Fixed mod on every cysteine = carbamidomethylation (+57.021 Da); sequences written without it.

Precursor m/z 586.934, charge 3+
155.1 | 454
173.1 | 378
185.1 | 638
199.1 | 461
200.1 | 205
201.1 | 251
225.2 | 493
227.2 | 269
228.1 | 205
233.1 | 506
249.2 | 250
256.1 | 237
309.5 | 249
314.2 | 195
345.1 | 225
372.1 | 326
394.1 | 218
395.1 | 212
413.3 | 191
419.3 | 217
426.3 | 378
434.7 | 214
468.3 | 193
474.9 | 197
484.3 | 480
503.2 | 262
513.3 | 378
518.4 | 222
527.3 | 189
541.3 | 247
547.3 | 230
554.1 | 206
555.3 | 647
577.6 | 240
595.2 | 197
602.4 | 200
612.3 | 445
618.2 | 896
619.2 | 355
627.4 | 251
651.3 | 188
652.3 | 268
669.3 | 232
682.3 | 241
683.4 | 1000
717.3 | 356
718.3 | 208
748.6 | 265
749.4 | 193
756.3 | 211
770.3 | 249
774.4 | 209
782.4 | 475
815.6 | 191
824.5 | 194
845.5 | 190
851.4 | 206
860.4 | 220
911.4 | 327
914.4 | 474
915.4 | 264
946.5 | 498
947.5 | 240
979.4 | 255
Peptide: SHM[+15.9949]MDVQGSTQDSAIK[+8.0142]
Estimated probability: 80%
Runners-up: SHMM[+15.9949]DVQGSTQDSAIK[+8.0142], probability 15%
Too few site-determining ions to place the modification firmly.
Protein match: Protein disulfide-isomerase A4 (PDIA4, P13667) | Protein's organism: Homo sapiens | Measured neutral mass: 1757.780 Da
Annotation, assuming the first: 155.1: y1, 426.3: y4, 541.3: y5, 669.3: y6, 770.3: y7, 914.4: y9, 225.2: b2, 372.1: b3, 503.2: b4, 618.2: b5, 309.5: b5^2+, 717.3: b6, 651.3: y6-H2O, 652.3: y6-NH3, 619.2: b5 13C, 718.3: b6 13C, 915.4: y9 13C

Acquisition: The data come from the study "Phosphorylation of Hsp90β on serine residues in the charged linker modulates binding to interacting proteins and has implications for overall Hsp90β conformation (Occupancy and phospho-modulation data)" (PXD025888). The sample was prepared from Homo sapiens. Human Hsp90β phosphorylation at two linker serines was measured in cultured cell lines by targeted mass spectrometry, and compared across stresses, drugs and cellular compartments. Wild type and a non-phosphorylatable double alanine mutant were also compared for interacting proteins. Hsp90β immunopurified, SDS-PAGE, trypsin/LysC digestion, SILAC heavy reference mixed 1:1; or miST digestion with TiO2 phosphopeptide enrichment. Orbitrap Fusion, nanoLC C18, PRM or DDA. The peptides were measured on Orbitrap Fusion. Fragment masses are of low resolution, good to about 0.5 m/z.